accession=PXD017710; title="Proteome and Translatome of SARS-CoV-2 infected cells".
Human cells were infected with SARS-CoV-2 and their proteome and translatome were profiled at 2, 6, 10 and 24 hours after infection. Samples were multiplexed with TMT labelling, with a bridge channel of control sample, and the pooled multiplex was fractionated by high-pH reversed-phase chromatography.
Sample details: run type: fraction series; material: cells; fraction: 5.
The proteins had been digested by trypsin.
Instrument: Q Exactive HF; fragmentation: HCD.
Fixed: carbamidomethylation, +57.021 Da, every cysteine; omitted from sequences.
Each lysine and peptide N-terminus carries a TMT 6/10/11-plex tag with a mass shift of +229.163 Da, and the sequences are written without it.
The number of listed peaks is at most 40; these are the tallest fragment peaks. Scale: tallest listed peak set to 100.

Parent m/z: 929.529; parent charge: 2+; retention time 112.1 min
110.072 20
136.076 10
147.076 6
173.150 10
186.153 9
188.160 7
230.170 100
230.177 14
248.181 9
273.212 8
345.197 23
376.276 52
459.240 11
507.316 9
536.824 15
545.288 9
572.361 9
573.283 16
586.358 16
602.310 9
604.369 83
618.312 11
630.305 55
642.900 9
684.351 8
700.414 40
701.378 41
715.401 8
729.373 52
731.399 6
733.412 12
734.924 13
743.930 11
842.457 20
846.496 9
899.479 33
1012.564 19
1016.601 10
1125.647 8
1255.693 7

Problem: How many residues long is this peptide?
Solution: The peptide is 13 residues long.

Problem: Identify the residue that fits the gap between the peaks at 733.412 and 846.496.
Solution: A residue mass of 113.084, that of leucine or isoleucine (L/I), matches the observed gap of 113.084.

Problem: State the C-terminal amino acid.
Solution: Lysine, symbol K.

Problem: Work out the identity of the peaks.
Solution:
- 376.276: y1+ +K
- 507.316: y2+ +M
- 604.369: y3+ +P
- 733.412: y4+ +E
- 846.496: y5+ +L
- 1016.601: y7+ +GL
- 700.414: y11++
- 345.197: b1+ +D
- 459.240: b2+ +N
- 573.283: b3+ +N
- 630.305: b4+ +G
- 729.373: b5+ +V
- 842.457: b6+ +I
- 899.479: b7+ +G
- 1012.564: b8+ +L
- 1125.647: b9+ +L
- 586.358: y3-H2O+
- 715.401: y4-H2O+
- 545.288: a3+
- 602.310: a4+
- 701.378: a5+
- 230.170: tag ion

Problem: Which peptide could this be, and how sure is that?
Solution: DNNGVIGLLEPMK
How sure: 99%